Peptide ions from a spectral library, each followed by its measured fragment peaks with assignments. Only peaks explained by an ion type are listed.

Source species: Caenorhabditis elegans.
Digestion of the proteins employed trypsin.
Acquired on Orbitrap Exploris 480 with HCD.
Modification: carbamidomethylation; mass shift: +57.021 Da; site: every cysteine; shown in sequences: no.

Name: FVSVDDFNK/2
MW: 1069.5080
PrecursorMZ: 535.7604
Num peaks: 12
120.080 999 immonium F
129.101 227 y1-H2O+
130.086 62 y1-NH3+
147.112 130 y1+
219.148 462 a2+
247.143 107 b2+
261.155 85 y2+
408.222 69 y3+
523.254 50 y4+
638.272 97 y5+
824.372 472 y7+
923.445 82 y8+
Chance of being right: 99%

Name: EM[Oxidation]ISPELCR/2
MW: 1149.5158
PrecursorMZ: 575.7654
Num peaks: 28
167.080 94 internal-SP-H2O
173.127 55 internal-IS-CO
175.118 105 y1+
185.090 71 internal-SP
201.122 90 internal-IS
213.086 138 b2-CH4SO+
215.138 45 internal-EL-CO
243.131 21 internal-EL
259.074 481 b2-H2O+
277.084 290 b2+
280.630 20 y4-NH3++
318.120 35 y2-NH3+
326.171 20 b3-CH4SO+
335.149 51 y2+
337.666 135 y5++
340.184 23 internal-PEL
372.154 101 b3-H2O+
381.183 48 y6++
390.167 32 b3+
448.232 128 y3+
459.189 139 b4-H2O+
477.199 27 b4+
560.250 38 y4-NH3+
657.295 44 y5-NH3+
674.326 999 y5+
744.330 26 y6-NH3+
761.357 785 y6+
874.441 566 y7+
Chance of being right: 99%